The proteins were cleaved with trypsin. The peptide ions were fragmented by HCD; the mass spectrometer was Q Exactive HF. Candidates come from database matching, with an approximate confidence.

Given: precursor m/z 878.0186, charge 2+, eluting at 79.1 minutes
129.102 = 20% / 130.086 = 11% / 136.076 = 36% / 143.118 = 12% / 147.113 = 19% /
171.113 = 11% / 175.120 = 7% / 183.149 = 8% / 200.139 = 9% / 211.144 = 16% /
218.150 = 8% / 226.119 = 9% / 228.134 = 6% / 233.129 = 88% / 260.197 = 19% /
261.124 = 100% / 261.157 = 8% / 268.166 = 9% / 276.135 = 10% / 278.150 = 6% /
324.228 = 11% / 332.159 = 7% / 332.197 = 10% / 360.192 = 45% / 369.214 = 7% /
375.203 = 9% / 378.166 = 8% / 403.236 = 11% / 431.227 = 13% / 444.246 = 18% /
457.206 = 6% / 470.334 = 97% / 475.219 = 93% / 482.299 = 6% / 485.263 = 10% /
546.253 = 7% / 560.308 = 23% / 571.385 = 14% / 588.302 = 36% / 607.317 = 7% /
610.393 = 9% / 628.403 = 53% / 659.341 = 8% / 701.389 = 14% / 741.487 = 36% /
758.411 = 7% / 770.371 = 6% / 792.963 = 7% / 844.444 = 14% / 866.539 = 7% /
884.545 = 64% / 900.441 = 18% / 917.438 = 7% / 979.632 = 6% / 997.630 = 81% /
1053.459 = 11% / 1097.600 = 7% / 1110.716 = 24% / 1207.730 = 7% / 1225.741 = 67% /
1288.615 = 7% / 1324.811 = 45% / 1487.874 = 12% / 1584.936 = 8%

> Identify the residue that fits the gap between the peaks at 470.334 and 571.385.
Observed 101.051, residue mass 101.048, matched to threonine (T).

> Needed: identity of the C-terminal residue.
K = lysine.

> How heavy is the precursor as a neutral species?
Mass (neutral) 1754.023 Da, computed as (m/z − 1.00728) × 2.

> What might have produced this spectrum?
{"VAPYIDIIELGTPLIK": 0.99}

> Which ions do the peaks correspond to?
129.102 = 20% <y1-H2O> / 130.086 = 11% <y1-NH3> / 136.076 = 36% <imm(Y)> / 143.118 = 12% <a2> / 147.113 = 19% <y1> /
171.113 = 11% <b2> / 175.120 = 7% <?> / 183.149 = 8% <?> / 200.139 = 9% <?> / 211.144 = 16% <?> /
218.150 = 8% <?> / 226.119 = 9% <?> / 228.134 = 6% <?> / 233.129 = 88% <?> / 260.197 = 19% <y2> /
261.124 = 100% <?> / 261.157 = 8% <?> / 268.166 = 9% <b3> / 276.135 = 10% <?> / 278.150 = 6% <?> /
324.228 = 11% <PLI internal> / 332.159 = 7% <APY internal> / 332.197 = 10% <?> / 360.192 = 45% <?> / 369.214 = 7% <LGTP internal> /
375.203 = 9% <?> / 378.166 = 8% <?> / 403.236 = 11% <a4> / 431.227 = 13% <b4> / 444.246 = 18% <?> /
457.206 = 6% <?> / 470.334 = 97% <y4> / 475.219 = 93% <?> / 482.299 = 6% <?> / 485.263 = 10% <?> /
546.253 = 7% <?> / 560.308 = 23% <?> / 571.385 = 14% <y5> / 588.302 = 36% <?> / 607.317 = 7% <?> /
610.393 = 9% <y6-H2O> / 628.403 = 53% <y6> / 659.341 = 8% <b6> / 701.389 = 14% <?> / 741.487 = 36% <y7> /
758.411 = 7% <?> / 770.371 = 6% <?> / 792.963 = 7% <y14++> / 844.444 = 14% <?> / 866.539 = 7% <?> /
884.545 = 64% <?> / 900.441 = 18% <?> / 917.438 = 7% <?> / 979.632 = 6% <?> / 997.630 = 81% <?> /
1053.459 = 11% <?> / 1097.600 = 7% <?> / 1110.716 = 24% <?> / 1207.730 = 7% <?> / 1225.741 = 67% <?> /
1288.615 = 7% <?> / 1324.811 = 45% <y12> / 1487.874 = 12% <y13> / 1584.936 = 8% <y14>

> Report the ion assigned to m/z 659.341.
m/z 659.341: b6, the first 6 residues (VAPYID), charge 1+.